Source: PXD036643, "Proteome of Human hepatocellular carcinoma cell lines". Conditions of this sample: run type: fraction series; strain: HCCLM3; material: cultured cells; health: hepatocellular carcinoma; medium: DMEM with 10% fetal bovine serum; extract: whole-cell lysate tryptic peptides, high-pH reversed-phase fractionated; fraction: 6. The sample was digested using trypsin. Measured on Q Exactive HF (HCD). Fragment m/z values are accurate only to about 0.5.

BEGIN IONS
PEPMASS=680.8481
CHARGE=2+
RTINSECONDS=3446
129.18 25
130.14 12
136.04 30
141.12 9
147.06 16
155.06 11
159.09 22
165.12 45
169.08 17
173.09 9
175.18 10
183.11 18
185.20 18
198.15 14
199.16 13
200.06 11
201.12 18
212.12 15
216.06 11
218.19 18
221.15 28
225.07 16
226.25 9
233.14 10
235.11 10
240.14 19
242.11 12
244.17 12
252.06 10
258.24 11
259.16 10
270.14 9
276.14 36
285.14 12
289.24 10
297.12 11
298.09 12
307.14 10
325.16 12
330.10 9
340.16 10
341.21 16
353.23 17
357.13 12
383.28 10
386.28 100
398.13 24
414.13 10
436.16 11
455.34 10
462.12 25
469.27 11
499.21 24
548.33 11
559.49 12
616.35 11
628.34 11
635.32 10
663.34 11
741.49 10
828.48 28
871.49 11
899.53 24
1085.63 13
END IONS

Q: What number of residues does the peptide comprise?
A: Residues: 12.

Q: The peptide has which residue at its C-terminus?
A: It is lysine (K).

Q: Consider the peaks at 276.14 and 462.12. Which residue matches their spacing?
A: That is a gap of 185.98, so it matches tryptophan (W) (residue mass 186.08).

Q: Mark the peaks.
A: y4 at 386.28, b2 at 276.14, y8 at 828.48, b3 at 462.12, y9 at 899.53, y5 at 499.21, immonium W at 159.09, y2-NH3 at 201.12, y2 at 218.19, y1 at 147.06, y10 at 1085.63, y6 at 628.34, y7 at 741.49, y3 at 289.24

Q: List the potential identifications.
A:
1. M[Oxidation]QWASLELPAAK [almost certain]

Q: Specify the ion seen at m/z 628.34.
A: Identity of m/z 628.34: y6 - the last 6 residues (ELPAAK), charge 1+.

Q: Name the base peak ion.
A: The ion y4 gives the peak at m/z 386.28; it corresponds to the last 4 residues (PAAK), charge 1+.

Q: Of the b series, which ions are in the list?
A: b2 and b3.